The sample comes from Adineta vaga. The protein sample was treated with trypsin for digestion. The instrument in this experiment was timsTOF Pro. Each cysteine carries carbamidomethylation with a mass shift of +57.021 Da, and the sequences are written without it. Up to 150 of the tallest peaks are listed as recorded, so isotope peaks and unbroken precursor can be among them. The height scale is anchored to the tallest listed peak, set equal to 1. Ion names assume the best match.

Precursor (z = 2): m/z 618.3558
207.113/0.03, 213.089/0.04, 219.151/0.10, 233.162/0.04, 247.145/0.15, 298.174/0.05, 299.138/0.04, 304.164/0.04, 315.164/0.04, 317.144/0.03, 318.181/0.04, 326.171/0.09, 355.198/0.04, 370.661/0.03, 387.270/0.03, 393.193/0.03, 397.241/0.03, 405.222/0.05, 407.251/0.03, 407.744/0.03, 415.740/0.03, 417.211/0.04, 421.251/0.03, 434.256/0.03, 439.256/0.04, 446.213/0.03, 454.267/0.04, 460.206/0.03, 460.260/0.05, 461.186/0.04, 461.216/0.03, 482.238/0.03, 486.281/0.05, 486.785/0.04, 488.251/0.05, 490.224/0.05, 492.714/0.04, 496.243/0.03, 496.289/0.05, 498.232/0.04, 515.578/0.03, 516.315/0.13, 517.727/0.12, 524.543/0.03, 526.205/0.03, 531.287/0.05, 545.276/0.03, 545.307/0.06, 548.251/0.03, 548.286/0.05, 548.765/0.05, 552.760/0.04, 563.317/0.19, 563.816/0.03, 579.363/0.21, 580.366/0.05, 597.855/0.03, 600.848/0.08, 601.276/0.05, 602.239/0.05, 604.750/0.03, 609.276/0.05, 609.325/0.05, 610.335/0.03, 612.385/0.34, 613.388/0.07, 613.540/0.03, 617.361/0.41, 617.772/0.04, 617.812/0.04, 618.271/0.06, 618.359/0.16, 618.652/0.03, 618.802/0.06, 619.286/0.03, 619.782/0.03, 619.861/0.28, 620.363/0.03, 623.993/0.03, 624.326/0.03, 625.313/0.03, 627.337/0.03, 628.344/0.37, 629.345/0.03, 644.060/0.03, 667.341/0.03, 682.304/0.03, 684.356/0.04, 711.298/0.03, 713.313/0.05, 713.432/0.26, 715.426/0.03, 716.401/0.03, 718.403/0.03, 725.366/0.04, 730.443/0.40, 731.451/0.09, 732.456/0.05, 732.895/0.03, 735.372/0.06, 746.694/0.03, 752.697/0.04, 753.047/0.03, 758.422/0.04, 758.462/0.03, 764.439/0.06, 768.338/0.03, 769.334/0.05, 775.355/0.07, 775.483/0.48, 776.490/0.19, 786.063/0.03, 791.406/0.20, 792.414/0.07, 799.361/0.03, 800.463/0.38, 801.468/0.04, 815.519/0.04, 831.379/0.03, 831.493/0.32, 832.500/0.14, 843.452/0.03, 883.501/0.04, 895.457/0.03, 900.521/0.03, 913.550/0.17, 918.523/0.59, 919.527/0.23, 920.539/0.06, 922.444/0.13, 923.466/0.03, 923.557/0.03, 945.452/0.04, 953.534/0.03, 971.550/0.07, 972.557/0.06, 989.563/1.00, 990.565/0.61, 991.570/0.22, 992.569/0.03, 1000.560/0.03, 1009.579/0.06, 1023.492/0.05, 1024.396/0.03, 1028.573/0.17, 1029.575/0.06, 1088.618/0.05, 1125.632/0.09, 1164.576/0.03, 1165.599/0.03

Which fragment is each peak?
387.27 -> y3 | 516.32 -> y4 | 730.44 -> y6 | 831.49 -> y7 | 918.52 -> y8 | 989.56 -> y9 | 1088.62 -> y10 | 247.15 -> b2 | 318.18 -> b3 | 407.25 -> y7-H2O^2 | 407.74 -> y7-NH3^2 | 900.52 -> y8-H2O | 971.55 -> y9-H2O | 486.28 -> y9-H2O^2 | 488.25 -> b5-H2O | 219.15 -> a2 | 486.79 -> y9-H2O^2 13C | 731.45 -> y6 13C | 732.46 -> y6 13C2 | 832.50 -> y7 13C | 919.53 -> y8 13C | 972.56 -> y9-H2O 13C | 990.57 -> y9 13C | 991.57 -> y9 13C2 | 992.57 -> y9 13C3

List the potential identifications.
FVASTLTEVLR
Confidence: 99%
Next best: none found

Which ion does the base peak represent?
Ion y9 is the peak at m/z 989.563: the last 9 residues (ASTLTEVLR), charge 1+.

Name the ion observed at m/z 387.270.
Ion: y3. m/z: 387.270. Corresponds to the last 3 residues (VLR), charge 1+.

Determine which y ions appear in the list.
y3, y4, y6, y7, y8, y9 and y10.